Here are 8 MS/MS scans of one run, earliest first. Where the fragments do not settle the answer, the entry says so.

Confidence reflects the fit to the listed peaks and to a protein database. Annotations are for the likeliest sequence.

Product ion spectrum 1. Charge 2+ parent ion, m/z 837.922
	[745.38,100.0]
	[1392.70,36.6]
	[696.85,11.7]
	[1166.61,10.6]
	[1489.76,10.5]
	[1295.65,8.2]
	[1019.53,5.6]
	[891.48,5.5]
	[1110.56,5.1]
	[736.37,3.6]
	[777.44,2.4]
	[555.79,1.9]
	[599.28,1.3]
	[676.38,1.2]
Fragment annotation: y5 = 676.38, y11^2 = 696.85, y12-H2O^2 = 736.37, y12^2 = 745.38, y6 = 777.44, y7 = 891.48, y8 = 1019.53, y9 = 1166.61, y10 = 1295.65, y11 = 1392.70, y12 = 1489.76
Best hit: NAPPEFQNTK[Formyl]LMTR, probability 70% / NAPPEFQNTKLMT[Formyl]R, probability 20%
The doubt is over which residue is modified.

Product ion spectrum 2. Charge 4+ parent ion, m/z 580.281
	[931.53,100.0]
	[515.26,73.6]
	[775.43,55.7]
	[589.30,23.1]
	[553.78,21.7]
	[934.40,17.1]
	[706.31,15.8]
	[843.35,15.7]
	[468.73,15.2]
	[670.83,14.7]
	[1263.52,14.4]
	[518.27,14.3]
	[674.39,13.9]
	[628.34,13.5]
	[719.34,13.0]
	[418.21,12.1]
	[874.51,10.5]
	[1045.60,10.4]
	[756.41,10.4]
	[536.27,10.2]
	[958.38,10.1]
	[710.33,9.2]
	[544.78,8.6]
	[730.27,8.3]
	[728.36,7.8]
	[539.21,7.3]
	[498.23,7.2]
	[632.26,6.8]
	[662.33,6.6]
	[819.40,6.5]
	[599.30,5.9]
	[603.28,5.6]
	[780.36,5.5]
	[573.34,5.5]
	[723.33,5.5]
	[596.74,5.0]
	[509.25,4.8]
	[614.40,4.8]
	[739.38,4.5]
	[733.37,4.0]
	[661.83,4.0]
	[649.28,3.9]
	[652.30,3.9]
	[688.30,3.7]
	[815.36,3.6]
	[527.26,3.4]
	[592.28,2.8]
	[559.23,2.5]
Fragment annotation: y4 = 418.21, y5-NH3 = 498.23, y5 = 515.26, b10^2 = 596.74, y6 = 628.34, b11^2 = 632.26, b5 = 649.28, b6-H2O = 688.30, b6 = 706.31, y7-NH3 = 739.38, y7 = 756.41, b7 = 819.40, b8 = 958.38, b11 = 1263.52
Best hit: FKEEDGIDYAAVTVQLPGGER, carrying an aluminium ion in place of three protons (+23.958 Da) at an undetermined site, probability 90%

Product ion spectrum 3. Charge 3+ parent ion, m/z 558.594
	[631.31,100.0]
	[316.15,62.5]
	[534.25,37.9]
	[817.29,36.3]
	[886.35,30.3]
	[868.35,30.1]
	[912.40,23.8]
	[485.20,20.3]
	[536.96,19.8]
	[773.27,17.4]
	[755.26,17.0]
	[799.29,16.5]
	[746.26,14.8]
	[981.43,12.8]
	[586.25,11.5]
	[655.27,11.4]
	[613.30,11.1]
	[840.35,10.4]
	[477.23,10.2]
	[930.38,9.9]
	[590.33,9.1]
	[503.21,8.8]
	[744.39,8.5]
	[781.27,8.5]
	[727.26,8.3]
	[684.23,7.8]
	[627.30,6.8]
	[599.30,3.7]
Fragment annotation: y7^2 = 316.15, y5 = 477.23, internal PGGSAD = 485.20, y6 = 534.25, y7-H2O = 613.30, y7 = 631.31, y8 = 744.39, b7 = 746.26, b8-H2O = 799.29, b8 = 817.29, b9 = 930.38
Best hit: DGGTYIDAILPGGSADK, carrying an aluminium ion in place of three protons (+23.958 Da) at an undetermined site, probability 40%

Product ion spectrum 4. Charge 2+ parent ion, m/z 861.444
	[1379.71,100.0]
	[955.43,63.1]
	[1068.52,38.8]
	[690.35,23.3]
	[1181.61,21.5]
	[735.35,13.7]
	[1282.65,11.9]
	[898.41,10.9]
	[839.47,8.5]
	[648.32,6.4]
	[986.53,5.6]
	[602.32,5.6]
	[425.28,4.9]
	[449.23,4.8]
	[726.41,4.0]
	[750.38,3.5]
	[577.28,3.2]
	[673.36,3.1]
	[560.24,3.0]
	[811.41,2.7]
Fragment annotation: internal PTLL = 425.28, y4 = 449.23, y5-NH3 = 560.24, y5 = 577.28, y6 = 648.32, y13^2 = 690.35, y7 = 735.35, y8 = 898.41, y9 = 955.43, y10 = 1068.52, y11 = 1181.61, y12 = 1282.65, y13 = 1379.71
Best hit: GWVPTLLGYSAQGAC[Propionamide]K, probability 70%

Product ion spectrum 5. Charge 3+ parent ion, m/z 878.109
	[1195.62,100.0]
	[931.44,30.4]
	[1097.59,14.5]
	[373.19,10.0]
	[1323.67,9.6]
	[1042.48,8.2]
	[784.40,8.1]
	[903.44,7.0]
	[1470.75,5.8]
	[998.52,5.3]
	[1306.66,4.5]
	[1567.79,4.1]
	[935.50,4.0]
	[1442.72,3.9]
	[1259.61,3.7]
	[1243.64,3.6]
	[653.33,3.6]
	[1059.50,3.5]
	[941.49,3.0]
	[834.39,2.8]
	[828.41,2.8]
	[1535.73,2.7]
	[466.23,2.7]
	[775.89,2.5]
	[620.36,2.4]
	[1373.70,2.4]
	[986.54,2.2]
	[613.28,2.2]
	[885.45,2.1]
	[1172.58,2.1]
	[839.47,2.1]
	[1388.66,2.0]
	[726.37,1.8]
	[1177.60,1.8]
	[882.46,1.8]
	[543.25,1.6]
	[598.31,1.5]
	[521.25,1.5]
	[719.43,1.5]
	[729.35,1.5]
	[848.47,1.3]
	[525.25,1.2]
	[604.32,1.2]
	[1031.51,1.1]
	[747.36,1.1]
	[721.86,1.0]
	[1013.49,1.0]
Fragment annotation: y9^2 = 466.23, y10-H2O^2 = 521.25, y6 = 604.32, internal PETGEV = 613.28, b14-H2O^2 = 721.86, b7 = 729.35, b8 = 828.41, y8 = 834.39, y9 = 931.44, b9 = 941.49, b10 = 998.52, y10-NH3 = 1042.48, y10 = 1059.50, b11 = 1097.59, y11 = 1172.58, y12 = 1259.61, b13 = 1373.70, y13 = 1388.66, b14-H2O = 1442.72, y14 = 1535.73
Best hit: SKPETGEVIGVFESLQPS[Formyl]DTDLGAK, probability 50% / SKPETGEVIGVFESLQPSDT[Formyl]DLGAK, probability 30%
The doubt is over which residue is modified.

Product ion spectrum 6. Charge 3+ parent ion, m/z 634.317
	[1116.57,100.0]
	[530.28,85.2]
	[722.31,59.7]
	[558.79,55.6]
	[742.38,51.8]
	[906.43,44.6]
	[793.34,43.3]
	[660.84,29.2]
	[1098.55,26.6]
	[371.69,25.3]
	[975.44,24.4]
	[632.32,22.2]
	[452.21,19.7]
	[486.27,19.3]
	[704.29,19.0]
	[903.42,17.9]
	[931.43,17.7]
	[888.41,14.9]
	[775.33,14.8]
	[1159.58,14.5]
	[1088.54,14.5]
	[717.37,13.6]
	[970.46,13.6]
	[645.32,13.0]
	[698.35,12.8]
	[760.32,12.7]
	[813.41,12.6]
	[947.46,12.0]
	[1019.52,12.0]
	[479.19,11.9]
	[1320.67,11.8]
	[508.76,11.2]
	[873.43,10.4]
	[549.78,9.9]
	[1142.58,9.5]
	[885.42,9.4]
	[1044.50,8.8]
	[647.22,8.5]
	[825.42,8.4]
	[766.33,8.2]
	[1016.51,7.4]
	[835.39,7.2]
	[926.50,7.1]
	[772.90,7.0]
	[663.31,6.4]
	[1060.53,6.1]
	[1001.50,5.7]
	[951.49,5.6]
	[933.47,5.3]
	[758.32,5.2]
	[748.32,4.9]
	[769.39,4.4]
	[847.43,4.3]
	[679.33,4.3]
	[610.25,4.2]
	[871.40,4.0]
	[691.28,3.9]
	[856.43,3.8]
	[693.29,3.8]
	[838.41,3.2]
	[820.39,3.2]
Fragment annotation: y7^2 = 371.69, y6 = 645.32, y7 = 742.38, y8 = 813.41, y9 = 926.50, b8 = 975.44
Best hit: YSEITFPILAPDPATNK + an aluminium ion in place of three protons (+23.958 Da) (site open), probability 40%

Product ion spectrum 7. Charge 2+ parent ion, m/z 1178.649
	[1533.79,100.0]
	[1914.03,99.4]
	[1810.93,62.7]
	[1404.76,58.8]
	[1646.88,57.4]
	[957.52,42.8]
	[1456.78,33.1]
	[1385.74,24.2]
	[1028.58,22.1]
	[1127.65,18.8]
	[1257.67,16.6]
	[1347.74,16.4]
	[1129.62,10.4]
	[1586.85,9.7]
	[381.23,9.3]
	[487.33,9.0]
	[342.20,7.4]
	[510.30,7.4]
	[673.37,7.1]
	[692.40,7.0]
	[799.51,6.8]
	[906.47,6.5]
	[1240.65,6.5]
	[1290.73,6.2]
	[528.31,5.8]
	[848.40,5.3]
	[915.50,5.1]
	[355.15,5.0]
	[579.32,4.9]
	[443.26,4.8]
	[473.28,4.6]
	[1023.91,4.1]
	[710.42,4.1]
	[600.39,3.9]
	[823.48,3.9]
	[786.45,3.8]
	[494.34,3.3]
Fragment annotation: b3 = 342.20, y4 = 487.33, b6-H2O = 579.32, b7-H2O = 692.40, b7 = 710.42, y7 = 799.51, b8 = 823.48, y18^2 = 957.52, y9 = 1028.58, y10 = 1127.65, y12 = 1347.74, y13 = 1404.76, y14 = 1533.79, y15 = 1646.88, y18 = 1914.03
Best hit: IIDTPGLIEGGYVNDQAINIIK, probability 90%
Modified residues: none | Explained intensity: 65%

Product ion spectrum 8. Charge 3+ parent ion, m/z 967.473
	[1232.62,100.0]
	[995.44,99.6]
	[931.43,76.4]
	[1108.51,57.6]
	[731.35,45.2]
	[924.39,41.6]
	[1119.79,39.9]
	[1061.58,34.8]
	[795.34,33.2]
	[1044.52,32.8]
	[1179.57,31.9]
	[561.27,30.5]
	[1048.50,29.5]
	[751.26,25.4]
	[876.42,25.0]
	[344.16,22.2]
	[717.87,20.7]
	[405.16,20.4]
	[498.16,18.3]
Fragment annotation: y5-CH4SO = 731.35, y6 = 924.39, y7-CH4SO = 931.43, y7 = 995.44, y8-CH4SO = 1044.52, b10 = 1048.50, y8 = 1108.51, b12 = 1232.62
Best hit: TADSPATLQYLAPYTGAALAEYFM[Oxidation]YR, probability 90%
Modified residues: oxidation on M24 | Explained intensity: 62%

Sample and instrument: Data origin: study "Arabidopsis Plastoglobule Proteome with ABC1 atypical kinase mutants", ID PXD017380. The material is from Arabidopsis thaliana. Recorded for this sample: strain: Col-0; time: 2.5 weeks growth; medium: soil, 16 hour photoperiod. Digestion: trypsin. Spectra were acquired on Q Exactive.